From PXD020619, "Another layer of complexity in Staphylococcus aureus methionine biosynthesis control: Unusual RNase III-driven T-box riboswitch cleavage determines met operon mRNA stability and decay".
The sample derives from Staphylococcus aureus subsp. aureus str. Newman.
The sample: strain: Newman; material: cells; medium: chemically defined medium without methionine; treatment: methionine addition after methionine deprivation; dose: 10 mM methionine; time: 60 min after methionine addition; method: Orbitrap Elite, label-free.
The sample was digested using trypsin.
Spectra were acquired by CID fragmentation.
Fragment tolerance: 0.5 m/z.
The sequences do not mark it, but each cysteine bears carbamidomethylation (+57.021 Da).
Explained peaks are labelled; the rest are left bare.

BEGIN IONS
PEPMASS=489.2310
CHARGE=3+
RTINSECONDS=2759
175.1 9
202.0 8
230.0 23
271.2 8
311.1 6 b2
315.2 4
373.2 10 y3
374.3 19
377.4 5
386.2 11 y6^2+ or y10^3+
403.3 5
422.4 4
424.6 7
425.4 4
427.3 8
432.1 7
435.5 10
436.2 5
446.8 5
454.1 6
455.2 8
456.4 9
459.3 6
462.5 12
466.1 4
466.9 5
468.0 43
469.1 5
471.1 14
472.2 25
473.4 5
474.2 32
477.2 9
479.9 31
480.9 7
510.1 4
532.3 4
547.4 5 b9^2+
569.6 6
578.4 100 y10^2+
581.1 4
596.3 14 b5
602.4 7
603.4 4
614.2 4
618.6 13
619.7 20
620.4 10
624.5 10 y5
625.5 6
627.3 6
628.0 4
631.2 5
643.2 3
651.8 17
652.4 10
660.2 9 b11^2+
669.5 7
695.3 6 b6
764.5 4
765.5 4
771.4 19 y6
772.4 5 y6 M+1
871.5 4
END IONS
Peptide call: YM[+15.9949]GDLVFNHPEK
Est. probability: 99%
PTMs: oxidation on M2
Mass error: +0.3 ppm
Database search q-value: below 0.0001
Source protein: Dephospho-CoA kinase (coaE, P63830)
Location: 69-80
Order not fixed by the main ion series: Y1-M2, G3-L5, N8-H9, P10-E11